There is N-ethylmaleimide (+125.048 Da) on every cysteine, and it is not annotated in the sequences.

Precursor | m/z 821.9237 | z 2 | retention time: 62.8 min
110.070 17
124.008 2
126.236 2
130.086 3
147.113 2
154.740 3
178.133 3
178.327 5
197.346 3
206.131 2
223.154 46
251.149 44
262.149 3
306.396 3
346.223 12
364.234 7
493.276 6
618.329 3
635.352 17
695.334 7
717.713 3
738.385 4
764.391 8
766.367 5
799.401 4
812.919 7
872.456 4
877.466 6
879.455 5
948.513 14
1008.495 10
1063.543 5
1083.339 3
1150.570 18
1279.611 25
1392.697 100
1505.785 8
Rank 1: HILESDALEPYLSR (prob. 0.99)
Modifications: none | Formula: C73H115N19O24 | Monoisotopic mass: 1641.8362 Da | Intensity explained: 89% | Bonds covered: 10 of 13 | Source protein: BY PROTMAP: gi|472586140|gb|EMS23668.1| 20S proteasome subunit alpha 6 [Rhodosporidium toruloides NP11] gi|647397774|emb|CDR41021.1| RHTO0S05e10924g1_1 [Rhodosporidium toruloides] (FGENESH: predicted gene_12.313, A0A0K3CNP1) | Protein positions: 263-276 | Taxon: Rhodotorula toruloides | Peptide ends: one end was not made by the enzyme | Order taken from the database: P10-L12, S13-R14
Peak annotations: 110.070 imm(H), 223.154 a2, 251.149 b2, 262.149 y2, 346.223 b3-H2O, 364.234 b3, 493.276 b4, 618.329 y5-NH3, 635.352 y5, 695.334 b6, 764.391 y6, 766.367 b7, 812.919 prec-H2O^2, 877.466 y7, 879.455 b8, 948.513 y8, 1008.495 b9, 1063.543 y9, 1150.570 y10, 1279.611 y11, 1392.697 y12, 1505.785 y13

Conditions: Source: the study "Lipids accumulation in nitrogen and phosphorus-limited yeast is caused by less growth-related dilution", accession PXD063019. The study's record names Yarrowia lipolytica and Rhodotorula toruloides. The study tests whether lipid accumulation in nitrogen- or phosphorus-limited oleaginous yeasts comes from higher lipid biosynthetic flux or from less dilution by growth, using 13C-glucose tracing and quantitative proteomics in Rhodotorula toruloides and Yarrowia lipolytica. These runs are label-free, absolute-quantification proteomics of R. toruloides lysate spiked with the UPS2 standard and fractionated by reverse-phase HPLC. Recorded for this sample: strain: IFO0880; material: cells; method: label-free data-dependent acquisition, Orbitrap Fusion Lumos. Proteins were digested with trypsin. The method of fragmentation was HCD.